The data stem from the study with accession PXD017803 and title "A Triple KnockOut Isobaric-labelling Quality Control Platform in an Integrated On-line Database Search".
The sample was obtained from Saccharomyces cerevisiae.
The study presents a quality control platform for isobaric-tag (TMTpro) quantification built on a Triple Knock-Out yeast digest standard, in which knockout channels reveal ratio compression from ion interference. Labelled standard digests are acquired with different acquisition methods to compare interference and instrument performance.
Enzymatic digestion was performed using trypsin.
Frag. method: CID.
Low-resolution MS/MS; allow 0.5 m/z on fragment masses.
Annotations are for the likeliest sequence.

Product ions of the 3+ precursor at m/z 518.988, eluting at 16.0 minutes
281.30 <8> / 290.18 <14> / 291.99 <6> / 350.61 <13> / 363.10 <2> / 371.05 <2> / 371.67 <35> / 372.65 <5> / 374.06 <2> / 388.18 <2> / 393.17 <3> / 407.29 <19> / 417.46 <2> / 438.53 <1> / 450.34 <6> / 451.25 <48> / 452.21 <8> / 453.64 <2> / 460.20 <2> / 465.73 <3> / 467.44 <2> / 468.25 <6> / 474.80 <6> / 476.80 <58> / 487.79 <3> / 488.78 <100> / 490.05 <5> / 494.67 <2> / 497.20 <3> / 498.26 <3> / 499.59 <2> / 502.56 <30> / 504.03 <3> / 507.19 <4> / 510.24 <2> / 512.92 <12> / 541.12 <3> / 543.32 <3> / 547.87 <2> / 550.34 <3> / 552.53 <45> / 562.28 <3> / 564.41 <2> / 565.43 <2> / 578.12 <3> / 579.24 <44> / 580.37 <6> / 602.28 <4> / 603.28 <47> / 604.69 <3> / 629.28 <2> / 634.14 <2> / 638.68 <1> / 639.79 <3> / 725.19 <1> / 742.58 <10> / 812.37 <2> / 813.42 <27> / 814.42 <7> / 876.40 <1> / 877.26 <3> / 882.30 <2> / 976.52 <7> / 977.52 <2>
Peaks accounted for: 451.25 y1; 579.24 y2; 290.18 y2²⁺; 371.67 y3²⁺; 476.80 y5²⁺; 603.28 b3; 350.61 b4²⁺; 813.42 b5; 407.29 b5²⁺; 976.52 b6; 488.78 b6²⁺; 552.53 b7²⁺; 562.28 y2-NH3; 281.30 y2-H2O²⁺; 512.92 prec-H2O³⁺; 452.21 y1 M+1; 580.37 y2 M+1; 814.42 b5 M+1; 977.52 b6 M+1
ID: [iTRAQ8plex]-GQIPLYQK[iTRAQ8plex], very strong
Calculated monoisotopic mass: 1553.9391 Da; Backbone bonds with an ion: 5 of 7; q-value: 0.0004; From protein: Eukaryotic peptide chain release factor subunit 1 (SUP45, P12385); Protein positions: 40-47; Species: Saccharomyces cerevisiae; Measured neutral mass: 1553.942 Da; Order not fixed by the main ion series: G1-I3